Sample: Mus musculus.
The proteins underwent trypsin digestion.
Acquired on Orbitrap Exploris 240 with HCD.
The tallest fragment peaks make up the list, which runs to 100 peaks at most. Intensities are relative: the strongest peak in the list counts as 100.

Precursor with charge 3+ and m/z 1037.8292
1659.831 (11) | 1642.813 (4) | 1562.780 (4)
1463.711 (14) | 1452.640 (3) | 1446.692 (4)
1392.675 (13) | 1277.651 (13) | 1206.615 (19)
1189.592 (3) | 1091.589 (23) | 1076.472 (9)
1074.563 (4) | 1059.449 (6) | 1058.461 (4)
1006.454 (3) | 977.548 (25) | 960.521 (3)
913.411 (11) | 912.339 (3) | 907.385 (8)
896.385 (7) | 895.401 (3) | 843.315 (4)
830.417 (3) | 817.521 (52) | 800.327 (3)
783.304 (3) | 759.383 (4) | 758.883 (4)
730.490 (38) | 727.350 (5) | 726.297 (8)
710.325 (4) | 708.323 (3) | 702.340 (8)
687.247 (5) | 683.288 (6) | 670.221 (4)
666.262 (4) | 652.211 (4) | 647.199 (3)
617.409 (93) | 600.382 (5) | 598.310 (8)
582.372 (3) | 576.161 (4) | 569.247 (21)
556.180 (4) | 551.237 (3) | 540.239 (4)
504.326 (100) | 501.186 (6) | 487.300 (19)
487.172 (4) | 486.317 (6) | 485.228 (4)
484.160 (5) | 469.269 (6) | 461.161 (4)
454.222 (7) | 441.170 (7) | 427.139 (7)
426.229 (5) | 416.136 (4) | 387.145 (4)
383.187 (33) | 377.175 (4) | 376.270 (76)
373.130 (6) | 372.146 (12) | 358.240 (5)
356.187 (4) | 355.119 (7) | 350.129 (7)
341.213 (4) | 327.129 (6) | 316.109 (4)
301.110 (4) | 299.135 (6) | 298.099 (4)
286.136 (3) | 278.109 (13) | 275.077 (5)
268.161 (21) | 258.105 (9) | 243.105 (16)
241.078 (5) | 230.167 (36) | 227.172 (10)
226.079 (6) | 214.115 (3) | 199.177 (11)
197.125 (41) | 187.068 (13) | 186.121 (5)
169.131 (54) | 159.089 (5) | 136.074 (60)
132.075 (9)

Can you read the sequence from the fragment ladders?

Precursor at m/z 1037.8292 and 3+, hence neutral mass 3110.466 Da.

y ions: C-terminus first, starting mass water plus a proton (19.018):
y1 376.270: +357.252 = K(+229.16)
y2 504.326: +128.056 = Q
y3 617.409: +113.083 = L/I
y4 730.490: +113.081 = L/I
y5 817.521: +87.031 = S
y6 977.548: +160.027 = C(+57.02)
y7 1091.589: +114.041 = N
y8 1206.615: +115.026 = D
y9 1277.651: +71.036 = A
y10 1392.675: +115.024 = D
y11 1463.711: +71.036 = A
y12 1562.780: +99.069 = V
y13 1659.831: +97.051 = P
Between the last y ion and the whole peptide (MH+): 1451.64 = a gap, not read here

Series: b; read from: N-terminus; start: a proton (1.007):
b2 227.172: +226.165 = tentatively L/I + L/I
b3 341.213: +114.041 = N
b4 469.269: +128.056 = Q
b5 598.310: +129.041 = E
b6 727.350: +129.040 = E
b ion 913.411: +186.061 = possibly W, or A + D, or E + G (order not shown)
b ion 1076.472: +163.061 = Y
b ion 1452.640: +376.168 = a gap, not read here

Partial sequence: (226.165 Da)NQEE(186.061 Da)Y(376.168 Da)PVADADNC(+57.02)SLLQK(+229.16). Leu and Ile weigh the same, so both are written L.

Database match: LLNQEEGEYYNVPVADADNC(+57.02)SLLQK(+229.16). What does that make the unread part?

226.165 Da is LL, whose residues add up to 226.168.
186.061 Da is GE, whose residues add up to 186.064.
376.168 Da is YNV, whose residues add up to 376.175.
Total: 3110.507 Da calculated, 3110.466 Da from the precursor.

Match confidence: confident
Peak annotations: 504.33 = y2, 617.41 = y3, 376.27 = y1, 136.07 = immonium Y, 169.13 = int(VP-CO), 817.52 = y5, 197.13 = int(VP), 730.49 = y4, 230.17 = tag ion, 383.19 = int(PVAD), 977.55 = y6, 1091.59 = y7, 569.25 = int(PVADAD), 268.16 = int(PVA), 487.30 = y2-NH3, 1206.62 = y8, 243.11 = int(NQ), 1463.71 = y11, 187.07 = int(EG), 278.11 = int(YN), 1392.68 = y10, 1277.65 = y9, 372.15 = int(NQE), 1659.83 = y13, 913.41 = b8, 199.18 = a2, 227.17 = b2, 1076.47 = b9, 258.11 = int(QE), 598.31 = b5, 441.17 = int(YYN), 454.22 = int(PVADA), 896.39 = b8-NH3, 350.13 = int(GEY), 299.14 = int(YY-CO), 501.19 = int(NQEE), 486.32 = y2-H2O, 469.27 = b4, 373.13 = int(ADAD), 1059.45 = b9-NH3, 327.13 = int(YY), 186.12 = int(NV-CO), 275.08 = int(NC(+57.02)), 600.38 = y3-NH3, 727.35 = b6, 377.18 = int(YNV), 341.21 = b3, 485.23 = int(LNQE), 540.24 = int(YYNV), 316.11 = int(EEG), 1074.56 = y7-NH3, 1446.69 = y11-NH3, 1642.81 = y13-NH3, 710.33 = b6-NH3, 387.15 = int(QEE), 416.14 = int(DADN), 356.19 = int(LNQ), 298.10 = int(EEG-H2O), 1562.78 = y12, 1058.46 = b9-H2O, 301.11 = int(ADN), 830.42 = y13++, 1189.59 = y8-NH3, 214.12 = int(NV), 960.52 = y6-NH3, 286.14 = int(VAD), 895.40 = b8-H2O, 1452.64 = b12